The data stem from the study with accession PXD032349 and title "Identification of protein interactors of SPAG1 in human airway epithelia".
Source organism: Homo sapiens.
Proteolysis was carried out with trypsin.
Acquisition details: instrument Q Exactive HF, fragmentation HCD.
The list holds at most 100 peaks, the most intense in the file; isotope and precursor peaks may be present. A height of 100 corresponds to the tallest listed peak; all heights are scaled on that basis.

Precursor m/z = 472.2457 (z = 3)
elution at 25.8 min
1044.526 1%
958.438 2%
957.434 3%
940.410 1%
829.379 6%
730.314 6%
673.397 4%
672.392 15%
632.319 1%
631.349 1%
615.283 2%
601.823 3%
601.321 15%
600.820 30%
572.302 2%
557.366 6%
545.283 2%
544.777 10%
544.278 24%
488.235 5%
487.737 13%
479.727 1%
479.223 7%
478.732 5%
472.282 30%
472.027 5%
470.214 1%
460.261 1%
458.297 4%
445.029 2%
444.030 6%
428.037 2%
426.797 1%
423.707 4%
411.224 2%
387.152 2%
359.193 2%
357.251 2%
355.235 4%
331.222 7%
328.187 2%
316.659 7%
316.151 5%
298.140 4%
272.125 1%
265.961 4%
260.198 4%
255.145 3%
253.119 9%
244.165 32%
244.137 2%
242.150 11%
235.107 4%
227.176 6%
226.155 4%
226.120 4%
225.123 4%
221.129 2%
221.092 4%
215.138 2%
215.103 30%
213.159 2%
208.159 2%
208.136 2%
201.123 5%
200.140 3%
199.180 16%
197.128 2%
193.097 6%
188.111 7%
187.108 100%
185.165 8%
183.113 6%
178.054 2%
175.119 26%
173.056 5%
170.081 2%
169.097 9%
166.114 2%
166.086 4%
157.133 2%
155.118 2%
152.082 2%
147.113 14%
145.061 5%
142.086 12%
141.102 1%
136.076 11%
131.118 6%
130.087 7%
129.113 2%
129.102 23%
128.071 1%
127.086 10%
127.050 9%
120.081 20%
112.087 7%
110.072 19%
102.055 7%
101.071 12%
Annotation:
175.119 → y1
331.222 → y2
166.114 → y2^2
460.261 → y3
316.659 → y4^2
423.707 → y6^2
487.737 → y7^2
544.278 → y8^2
600.820 → y9^2
215.103 → b2
328.187 → b3
615.283 → y4-17
730.314 → y5-17
829.379 → y6-17
957.434 → y7-17
478.732 → y7-18^2
479.223 → y7-17^2
187.108 → a2
185.165 → VL-28 internal
199.180 → LL-28 internal
213.159 → VL internal
227.176 → LL internal
242.150 → LQ internal
355.235 → LLQ internal
387.152 → VDD[+57.0215] internal
101.071 → imm. Q
102.055 → imm. E
112.087 → imm. R-17
129.113 → imm. R
188.111 → a2 M+1
479.727 → y7-17^2 M+1
488.235 → y7^2 M+1
544.777 → y8^2 M+1
545.283 → y8^2 M+2
601.321 → y9^2 M+1
601.823 → y9^2 M+2
958.438 → y7-17 M+1
Proposed peptide: DVLLQVDD[+57.0215]ERR
Estimated probability: 0.75
Neutral mass: 1413.715 Da